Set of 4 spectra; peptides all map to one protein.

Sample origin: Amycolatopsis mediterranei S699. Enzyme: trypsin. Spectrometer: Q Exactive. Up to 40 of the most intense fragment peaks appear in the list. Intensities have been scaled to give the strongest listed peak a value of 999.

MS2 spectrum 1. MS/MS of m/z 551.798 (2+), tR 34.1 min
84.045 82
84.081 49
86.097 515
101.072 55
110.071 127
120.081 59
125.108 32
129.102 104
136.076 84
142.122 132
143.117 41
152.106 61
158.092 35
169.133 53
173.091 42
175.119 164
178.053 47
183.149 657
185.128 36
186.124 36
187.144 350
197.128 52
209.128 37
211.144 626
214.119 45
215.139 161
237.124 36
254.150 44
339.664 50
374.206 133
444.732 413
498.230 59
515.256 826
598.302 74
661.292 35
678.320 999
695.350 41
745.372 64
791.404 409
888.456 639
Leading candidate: LTPLYPNER (confident)
Marked peaks: 175.119: y1 | 515.256: y4 | 678.320: y5 | 339.664: y5(2+) | 791.404: y6 | 888.456: y7 | 444.732: y7(2+) | 215.139: b2 | 158.092: y1-NH3 | 498.230: y4-NH3 | 661.292: y5-NH3 | 197.128: b2-H2O | 187.144: a2 | 183.149: int. PL-CO | 211.144: int. PL | 374.206: int. PLY | 84.045: Imm-E-H2O | 86.097: Imm-L/I | 136.076: Imm-Y

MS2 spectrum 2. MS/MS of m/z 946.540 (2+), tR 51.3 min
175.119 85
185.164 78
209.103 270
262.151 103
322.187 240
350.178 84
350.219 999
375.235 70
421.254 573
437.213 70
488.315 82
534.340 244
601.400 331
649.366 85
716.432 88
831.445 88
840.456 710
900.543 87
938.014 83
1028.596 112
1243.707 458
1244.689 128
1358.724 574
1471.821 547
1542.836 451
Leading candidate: VLHALDSQQAIDLLISR (fairly confident)
Marked peaks: 175.119: y1 | 262.151: y2 | 375.235: y3 | 488.315: y4 | 601.400: y5 | 716.432: y6 | 900.543: y8 | 1028.596: y9 | 1243.707: y11 | 1358.724: y12 | 1471.821: y13 | 1542.836: y14 | 840.456: y15(2+) | 350.219: b3 | 421.254: b4 | 534.340: b5 | 649.366: b6 | 831.445: y15-H2O(2+) | 185.164: a2 | 938.014: precursor-NH3(2+) | 209.103: int. HA | 322.187: int. LHA | 437.213: int. HALD

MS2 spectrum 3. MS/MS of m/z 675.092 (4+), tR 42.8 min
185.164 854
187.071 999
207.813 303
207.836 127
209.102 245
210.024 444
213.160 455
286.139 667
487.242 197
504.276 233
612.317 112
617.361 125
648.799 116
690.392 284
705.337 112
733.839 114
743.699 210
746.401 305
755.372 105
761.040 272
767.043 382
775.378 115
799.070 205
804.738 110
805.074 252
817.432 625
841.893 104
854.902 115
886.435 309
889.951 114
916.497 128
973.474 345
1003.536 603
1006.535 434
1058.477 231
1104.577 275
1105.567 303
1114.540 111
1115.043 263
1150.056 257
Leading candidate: GEVIASTFDRPPADHTSVAELSIER (confident)
Marked peaks: 504.276: y4 | 617.361: y5 | 746.401: y6 | 817.432: y7 | 916.497: y8 | 1003.536: y9 | 1104.577: y10 | 1114.540: y20(2+) | 1150.056: y21(2+) | 767.043: y21(3+) | 804.738: y22(3+) | 187.071: b2 | 286.139: b3 | 761.040: b22(3+) | 487.242: y4-NH3 | 612.317: y11-H2O(2+) | 705.337: y13-H2O(2+) | 185.164: int. VI-CO | 213.160: int. VI | 805.074: y22(3+) iso1 | 1115.043: y20(2+) iso1

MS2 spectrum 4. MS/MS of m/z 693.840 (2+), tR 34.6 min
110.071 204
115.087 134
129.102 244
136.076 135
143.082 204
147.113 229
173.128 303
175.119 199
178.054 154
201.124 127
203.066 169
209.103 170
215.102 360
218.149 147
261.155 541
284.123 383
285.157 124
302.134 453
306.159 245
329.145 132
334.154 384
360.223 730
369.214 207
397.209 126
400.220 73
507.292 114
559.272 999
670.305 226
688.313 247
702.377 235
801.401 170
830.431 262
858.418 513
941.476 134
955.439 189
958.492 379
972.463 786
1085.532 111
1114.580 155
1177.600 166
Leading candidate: VDSINGLEPDEAK (confident)
Marked peaks: 147.113: y1 | 218.149: y2 | 559.272: y5 | 688.313: y6 | 801.401: y7 | 858.418: y8 | 972.463: y9 | 215.102: b2 | 302.134: b3 | 129.102: y1-H2O | 201.124: y2-NH3 | 670.305: y6-H2O | 955.439: y9-NH3 | 284.123: b3-H2O | 397.209: b4-H2O | 203.066: int. DS | 285.157: int. ING
Probable second peptide in the scan: AAEGVQQADELVR, 2+, precursor 693.36. Ions: 143.082: b2 | 175.119: y1 | 329.145: b4 | 702.377: y6 | 830.431: y7 | 958.492: y8 | 1114.580: y10

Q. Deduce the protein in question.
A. Transcription termination factor Rho (rho, A0A9R0P577).

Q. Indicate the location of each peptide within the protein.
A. VDSINGLEPDEAK (359-371), LTPLYPNER (379-387), GEVIASTFDRPPADHTSVAELSIER (465-489), VLHALDSQQAIDLLISR (626-642).

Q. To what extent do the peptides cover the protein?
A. Coverage = 64/667 residues = 10%.